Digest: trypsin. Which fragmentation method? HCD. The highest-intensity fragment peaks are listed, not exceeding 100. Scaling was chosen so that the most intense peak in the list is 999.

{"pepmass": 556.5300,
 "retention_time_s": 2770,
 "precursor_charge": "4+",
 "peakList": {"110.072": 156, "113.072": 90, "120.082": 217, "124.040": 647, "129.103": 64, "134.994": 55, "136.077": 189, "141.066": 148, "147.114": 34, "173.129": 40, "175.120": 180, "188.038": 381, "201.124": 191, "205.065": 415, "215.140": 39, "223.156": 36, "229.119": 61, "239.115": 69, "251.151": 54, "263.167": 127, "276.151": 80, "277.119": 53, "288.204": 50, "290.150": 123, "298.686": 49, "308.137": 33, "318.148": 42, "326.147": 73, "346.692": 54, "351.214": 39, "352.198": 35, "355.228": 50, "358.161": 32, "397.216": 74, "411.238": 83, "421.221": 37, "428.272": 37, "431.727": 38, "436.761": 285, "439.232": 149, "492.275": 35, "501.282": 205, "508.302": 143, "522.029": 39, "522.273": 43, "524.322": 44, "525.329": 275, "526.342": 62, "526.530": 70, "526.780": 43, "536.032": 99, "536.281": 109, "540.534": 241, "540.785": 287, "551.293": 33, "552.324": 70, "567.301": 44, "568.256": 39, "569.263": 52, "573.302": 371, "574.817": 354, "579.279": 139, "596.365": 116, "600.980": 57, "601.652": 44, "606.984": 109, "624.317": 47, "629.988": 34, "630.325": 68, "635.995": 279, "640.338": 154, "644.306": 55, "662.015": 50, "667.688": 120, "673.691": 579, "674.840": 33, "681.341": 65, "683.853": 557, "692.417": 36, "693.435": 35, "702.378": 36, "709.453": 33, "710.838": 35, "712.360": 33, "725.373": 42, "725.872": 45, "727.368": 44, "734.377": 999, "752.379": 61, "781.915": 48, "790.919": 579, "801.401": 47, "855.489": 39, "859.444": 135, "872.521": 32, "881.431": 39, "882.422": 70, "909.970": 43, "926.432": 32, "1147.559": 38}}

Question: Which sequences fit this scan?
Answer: GM(+15.99)LSTHLTSMFEYLAPPRR, good

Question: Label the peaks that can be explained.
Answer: y12^2 734.377, y17^3 673.691, y13^2 790.919, y11^2 683.853, b2 205.065, y14^3 573.302, y9^2 574.817, precursor-64^4 isotope 540.785, y7^2 436.761, y16^3 635.995, y4 525.329, precursor-64^4 540.534, imm(F) 120.082, y8^2 501.282, LS internal 201.124, imm(Y) 136.077, y1 175.120, imm(H) 110.072, y10^2 640.338, LSTH internal 439.232, b2-64 141.066, y4-17 508.302, y14^2 859.444, y4^2 263.167, y5 596.365, y15^3 606.984, STH internal 326.147, TH internal 239.115, HL internal 251.151, FE internal 277.119, y6^2 355.228, y5^2 298.686, y13-18^2 781.915, y12-18^2 isotope 725.872, y15^2 909.970, b3 318.148, y12-18^2 725.373, LS-28 internal 173.129, y7-17 855.489, LT internal 215.140, PPR internal 351.214, y3 428.272, HL-28 internal 223.156, y6-17 692.417, y8-18^2 492.275, THL internal 352.198, y6 709.453, STH-18 internal 308.137, y7 872.521

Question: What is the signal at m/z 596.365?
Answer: m/z 596.365 = y5; the last 5 residues (APPRR), charge 1+.